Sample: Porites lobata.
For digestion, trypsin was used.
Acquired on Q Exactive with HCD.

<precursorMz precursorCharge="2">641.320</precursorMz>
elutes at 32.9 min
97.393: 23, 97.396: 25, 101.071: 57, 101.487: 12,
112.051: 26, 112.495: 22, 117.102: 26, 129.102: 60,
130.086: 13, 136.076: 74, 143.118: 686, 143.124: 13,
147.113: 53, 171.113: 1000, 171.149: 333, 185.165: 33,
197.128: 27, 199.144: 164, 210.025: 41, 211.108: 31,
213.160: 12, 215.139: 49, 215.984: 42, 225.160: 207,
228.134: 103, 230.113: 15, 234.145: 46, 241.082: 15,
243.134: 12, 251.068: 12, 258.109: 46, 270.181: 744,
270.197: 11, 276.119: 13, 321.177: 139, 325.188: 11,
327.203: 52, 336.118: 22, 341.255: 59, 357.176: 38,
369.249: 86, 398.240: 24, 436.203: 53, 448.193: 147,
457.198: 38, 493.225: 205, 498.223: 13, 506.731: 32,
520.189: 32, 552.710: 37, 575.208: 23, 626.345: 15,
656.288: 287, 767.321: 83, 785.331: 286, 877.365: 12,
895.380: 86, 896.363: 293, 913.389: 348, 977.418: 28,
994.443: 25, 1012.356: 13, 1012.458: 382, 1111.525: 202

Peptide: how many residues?
12 residues in total.

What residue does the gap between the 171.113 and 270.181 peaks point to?
The observed gap, 99.068, agrees with the residue mass of valine (V), 99.068.

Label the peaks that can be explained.
y1 = 147.113, y2 = 234.145, y3 = 321.177, y4 = 436.203, y5 = 493.225, y6 = 656.288, y7 = 785.331, y8 = 913.389, y8^2+ = 457.198, y9 = 1012.458, y9^2+ = 506.731, y10 = 1111.525, b2 = 171.113, b3 = 270.181, b4 = 369.249, b6 = 626.345, y1-H2O = 129.102, y1-NH3 = 130.086, y7-H2O = 767.321, y8-H2O = 895.380, y8-NH3 = 896.363, y8-H2O^2+ = 448.193, y9-H2O = 994.443, y9-NH3^2+ = 498.223, a2 = 143.118, a4 = 341.255, VV-CO internal = 171.149, VV internal = 199.144, VQ internal = 228.134, QE-CO internal = 230.113, QE internal = 258.109, VVQ internal = 327.203, YGD internal = 336.118, VQE internal = 357.176, imm. Q = 101.071, imm. Y = 136.076

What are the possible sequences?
{"AVVVQEYGDSSK": 0.99}